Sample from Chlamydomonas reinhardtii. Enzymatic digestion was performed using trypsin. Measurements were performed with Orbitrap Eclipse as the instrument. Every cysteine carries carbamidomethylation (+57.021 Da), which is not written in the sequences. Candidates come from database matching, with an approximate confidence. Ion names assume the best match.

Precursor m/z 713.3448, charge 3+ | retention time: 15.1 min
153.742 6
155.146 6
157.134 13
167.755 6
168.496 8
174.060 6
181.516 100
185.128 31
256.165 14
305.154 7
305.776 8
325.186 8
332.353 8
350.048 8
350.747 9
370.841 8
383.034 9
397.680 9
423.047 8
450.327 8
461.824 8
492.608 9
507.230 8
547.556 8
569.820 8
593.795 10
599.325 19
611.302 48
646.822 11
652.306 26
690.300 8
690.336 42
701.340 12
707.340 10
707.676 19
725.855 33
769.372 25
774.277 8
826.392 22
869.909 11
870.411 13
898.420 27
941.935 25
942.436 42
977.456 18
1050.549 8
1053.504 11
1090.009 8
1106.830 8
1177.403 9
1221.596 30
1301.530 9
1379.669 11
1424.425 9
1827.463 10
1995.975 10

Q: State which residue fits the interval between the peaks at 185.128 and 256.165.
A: The peaks are 71.037 apart, matching alanine (A) with residue mass 71.037.

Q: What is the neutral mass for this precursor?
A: Multiplying (m/z − 1.00728) by 3 gives a neutral mass of 2137.013 Da.

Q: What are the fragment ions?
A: 599.325 y6 | 1053.504 y10 | 1221.596 y12 | 611.302 y12 2+ | 646.822 y13 2+ | 1379.669 y14 | 690.336 y14 2+ | 725.855 y15 2+ | 769.372 y16 2+ | 826.392 y17 2+ | 898.420 y19 2+ | 941.935 y20 2+ | 977.456 y21 2+ | 185.128 b2 | 256.165 b3 | 869.909 b20 2+ | 325.186 b4-H2O | 157.134 a2 | 707.340 p-H2O 3+ | 707.676 p-NH3 3+ | 870.411 b20 2+ iso1 | 942.436 y20 2+ iso1

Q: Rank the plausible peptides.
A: LAASGSNSASAPASTHEGAAQPR (0.99)

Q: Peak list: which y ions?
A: y6, y10, y12, y13, y14, y15, y16, y17, y19, y20 and y21.